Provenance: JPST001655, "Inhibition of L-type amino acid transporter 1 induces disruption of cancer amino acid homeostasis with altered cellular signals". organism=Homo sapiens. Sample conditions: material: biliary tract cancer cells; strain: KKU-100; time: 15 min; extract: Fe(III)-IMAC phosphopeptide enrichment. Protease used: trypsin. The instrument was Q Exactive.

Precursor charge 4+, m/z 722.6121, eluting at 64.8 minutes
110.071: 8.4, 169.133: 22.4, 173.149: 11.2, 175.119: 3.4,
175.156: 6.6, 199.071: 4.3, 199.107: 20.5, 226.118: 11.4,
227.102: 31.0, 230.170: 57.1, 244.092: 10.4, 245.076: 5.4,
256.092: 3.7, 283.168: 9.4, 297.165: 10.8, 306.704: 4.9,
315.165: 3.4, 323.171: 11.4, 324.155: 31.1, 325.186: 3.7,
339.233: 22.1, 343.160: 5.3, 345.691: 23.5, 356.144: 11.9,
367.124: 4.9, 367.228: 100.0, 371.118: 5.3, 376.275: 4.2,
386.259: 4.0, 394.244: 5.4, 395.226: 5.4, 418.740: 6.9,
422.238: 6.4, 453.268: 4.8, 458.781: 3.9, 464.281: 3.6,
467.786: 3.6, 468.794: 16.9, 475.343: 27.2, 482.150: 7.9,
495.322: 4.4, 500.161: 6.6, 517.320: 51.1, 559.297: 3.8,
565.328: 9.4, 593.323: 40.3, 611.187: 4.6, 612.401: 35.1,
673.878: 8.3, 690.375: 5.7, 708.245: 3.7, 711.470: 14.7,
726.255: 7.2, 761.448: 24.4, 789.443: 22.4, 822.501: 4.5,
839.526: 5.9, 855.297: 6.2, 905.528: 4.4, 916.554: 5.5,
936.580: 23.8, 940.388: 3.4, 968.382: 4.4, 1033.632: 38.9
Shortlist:
- [TMT6plex]-HPEPVPEEGS[Phospho]EDELPPQVHK[TMT6plex]V: secure
PTMs: a TMT 6/10/11-plex tag on the N-terminus, phosphorylation on S10 and a TMT 6/10/11-plex tag on K20
Chemical formula: C119[13C]8H198N29[15N]2O43P
Calculated mass: 2886.4206 Da
Mass error: -0.5 ppm
Share of listed intensity explained: 80%
Backbone bonds with an ion: 11 of 20
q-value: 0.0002
From protein: Autophagy-related protein 9A (ATG9A, Q7Z3C6)
Residues: 819-839
Neutral mass: 2886.419 Da
Fragment matches:
- immonium H, 110.071
- int. PE-CO, 199.107
- int. PQ, 226.118
- int. PE, 227.102
- whole tag, 230.170
- int. ED, 245.076
- b3++, 297.165
- y3++, 306.704
- int. PPQ, 323.171
- int. PEP, 324.155
- int. PQV, 325.186
- a1+, 339.233
- b4++, 345.691
- int. PEE, 356.144
- b1+, 367.228
- b5++, 395.226
- int. PPQV, 422.238
- b2+, 464.281
- y6++, 468.794
- y2+, 475.343
- int. HK[TMT6plex], 495.322
- y7++, 517.320
- int. PPQVH, 559.297
- a3+, 565.328
- b3+, 593.323
- y3+, 612.401
- b4+, 690.375
- y4+, 711.470
- a5+, 761.448
- b5+, 789.443
- y5-NH3+, 822.501
- y5+, 839.526
- int. PPQVHK[TMT6plex], 916.554
- y6+, 936.580
- y7+, 1033.632